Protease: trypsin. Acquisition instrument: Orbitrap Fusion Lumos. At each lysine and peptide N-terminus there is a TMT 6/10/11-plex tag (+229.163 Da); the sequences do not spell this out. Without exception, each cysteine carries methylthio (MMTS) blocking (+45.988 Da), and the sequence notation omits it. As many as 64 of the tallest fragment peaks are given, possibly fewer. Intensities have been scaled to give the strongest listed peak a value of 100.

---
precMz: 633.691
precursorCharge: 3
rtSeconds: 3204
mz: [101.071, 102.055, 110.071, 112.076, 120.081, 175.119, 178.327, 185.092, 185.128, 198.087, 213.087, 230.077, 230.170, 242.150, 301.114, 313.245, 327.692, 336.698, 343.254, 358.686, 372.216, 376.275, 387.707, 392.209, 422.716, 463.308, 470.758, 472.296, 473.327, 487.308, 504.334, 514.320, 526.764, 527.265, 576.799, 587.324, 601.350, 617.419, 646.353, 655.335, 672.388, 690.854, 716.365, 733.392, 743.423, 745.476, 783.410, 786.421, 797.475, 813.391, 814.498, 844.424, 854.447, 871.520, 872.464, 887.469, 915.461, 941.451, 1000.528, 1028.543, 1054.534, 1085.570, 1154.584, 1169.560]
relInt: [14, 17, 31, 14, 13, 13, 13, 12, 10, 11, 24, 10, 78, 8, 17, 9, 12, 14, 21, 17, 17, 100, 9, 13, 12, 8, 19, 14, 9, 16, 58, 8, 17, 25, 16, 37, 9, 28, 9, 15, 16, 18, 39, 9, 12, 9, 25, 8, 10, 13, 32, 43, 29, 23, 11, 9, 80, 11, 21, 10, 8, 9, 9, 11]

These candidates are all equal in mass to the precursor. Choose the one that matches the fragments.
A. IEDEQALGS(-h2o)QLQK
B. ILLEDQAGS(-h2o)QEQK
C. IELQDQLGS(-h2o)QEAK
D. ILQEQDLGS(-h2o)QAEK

The peptide is IEDEQALGS(-h2o)QLQK (A).

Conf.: 90%
Labelled peaks: imm Q (101.07) | imm E (102.06) | int AL (185.13) | int S(-h2o)Q (198.09) | whole tag (230.17) | int QL (242.15) | b1 (343.25) | y1 (376.28) | b2 (472.30) | y2-NH3 (487.31) | y2 (504.33) | b3 (587.32) | y3 (617.42) | b4 (716.37) | y4 (745.48) | y5-NH3 (797.48) | y5 (814.50) | b5 (844.42) | y6 (871.52) | a6 (887.47) | b6 (915.46) | b7 (1028.54) | b8 (1085.57) | b9 (1154.58)